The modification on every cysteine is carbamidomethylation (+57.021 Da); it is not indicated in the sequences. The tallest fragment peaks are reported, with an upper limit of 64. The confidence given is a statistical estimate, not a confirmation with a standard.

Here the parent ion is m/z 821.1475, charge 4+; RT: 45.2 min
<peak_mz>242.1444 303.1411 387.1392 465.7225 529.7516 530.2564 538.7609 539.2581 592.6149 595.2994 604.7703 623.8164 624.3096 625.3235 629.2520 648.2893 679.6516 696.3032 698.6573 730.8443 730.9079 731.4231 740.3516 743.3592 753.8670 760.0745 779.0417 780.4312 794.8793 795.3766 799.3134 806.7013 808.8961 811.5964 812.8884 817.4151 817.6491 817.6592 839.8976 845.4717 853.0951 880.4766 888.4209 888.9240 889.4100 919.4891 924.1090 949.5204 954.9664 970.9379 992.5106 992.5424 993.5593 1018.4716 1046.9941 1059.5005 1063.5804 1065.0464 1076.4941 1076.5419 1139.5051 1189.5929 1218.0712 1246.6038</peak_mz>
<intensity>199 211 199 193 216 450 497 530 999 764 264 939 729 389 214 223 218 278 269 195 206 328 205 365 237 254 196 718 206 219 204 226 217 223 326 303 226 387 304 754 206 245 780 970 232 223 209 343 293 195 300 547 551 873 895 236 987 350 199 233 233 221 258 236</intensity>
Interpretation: GHDIHSSLTQLGPYPTIDGNVICHETEYK
Conf.: low, 60%
Lower-ranked matches: another sequence or form (low, 40%)
Ion assignments: y14++ 839.8976, y15++ 888.4209, y15+++ 592.6149, y17++ 1018.4716, y18++ 1046.9941, y21++ 1218.0712, b10+ 1076.4941, b10++ 538.7609, b11+ 1189.5929, b11++ 595.2994, b12+ 1246.6038, b12++ 623.8164, b14++ 753.8670, b9-H2O++ 465.7225, b10-NH3+ 1059.5005, b10-H2O++ 529.7516, b10-NH3++ 530.2564, b10++ M+1 539.2581, y15++ M+1 888.9240

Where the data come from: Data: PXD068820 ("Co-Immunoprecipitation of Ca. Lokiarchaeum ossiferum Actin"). Biological source: Candidatus Lokiarchaeum ossiferum. Sample conditions: material: formaldehyde-crosslinked cell lysate; treatment: anti-Lokiactin antibody pull-down; extract: immunoprecipitation, on-bead digest. Proteolysis: trypsin. The measurements were made on timsTOF HT.